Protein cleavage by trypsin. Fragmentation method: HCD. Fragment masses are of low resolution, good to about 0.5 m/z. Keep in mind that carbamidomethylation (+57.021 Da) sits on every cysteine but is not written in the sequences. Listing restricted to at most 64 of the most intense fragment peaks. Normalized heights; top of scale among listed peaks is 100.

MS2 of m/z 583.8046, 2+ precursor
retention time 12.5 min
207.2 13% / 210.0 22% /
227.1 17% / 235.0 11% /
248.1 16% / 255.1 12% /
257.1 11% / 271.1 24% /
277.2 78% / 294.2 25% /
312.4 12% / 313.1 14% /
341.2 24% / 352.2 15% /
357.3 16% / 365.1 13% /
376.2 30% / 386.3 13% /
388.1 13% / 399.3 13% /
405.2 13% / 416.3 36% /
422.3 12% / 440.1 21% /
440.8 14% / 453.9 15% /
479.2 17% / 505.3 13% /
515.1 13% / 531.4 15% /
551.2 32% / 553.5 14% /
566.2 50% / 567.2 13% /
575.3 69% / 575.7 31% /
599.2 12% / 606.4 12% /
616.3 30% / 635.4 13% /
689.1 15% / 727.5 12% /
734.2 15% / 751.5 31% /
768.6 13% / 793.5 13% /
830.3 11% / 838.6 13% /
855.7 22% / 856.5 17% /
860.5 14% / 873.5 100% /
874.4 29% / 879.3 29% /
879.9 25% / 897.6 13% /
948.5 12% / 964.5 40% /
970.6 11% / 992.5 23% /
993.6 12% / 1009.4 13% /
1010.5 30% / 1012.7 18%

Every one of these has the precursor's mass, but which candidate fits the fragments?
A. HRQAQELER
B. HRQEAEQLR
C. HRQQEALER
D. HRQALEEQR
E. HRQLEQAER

B: HRQEAEQLR.

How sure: 99%
Assignments:
* 873.5 = y7
* 277.2 = b2-NH3
* 575.3 = p-H2O++
* 416.3 = y3
* 551.2 = b4
* 575.7 = p-NH3++
* 751.5 = b6
* 376.2 = b6++
* 616.3 = y5
* 879.3 = b7
* 874.4 = y7 isotope
* 294.2 = b2
* 992.5 = b8
* 405.2 = b3-NH3
* 399.3 = y3-NH3
* 422.3 = b3
* 993.6 = b8 isotope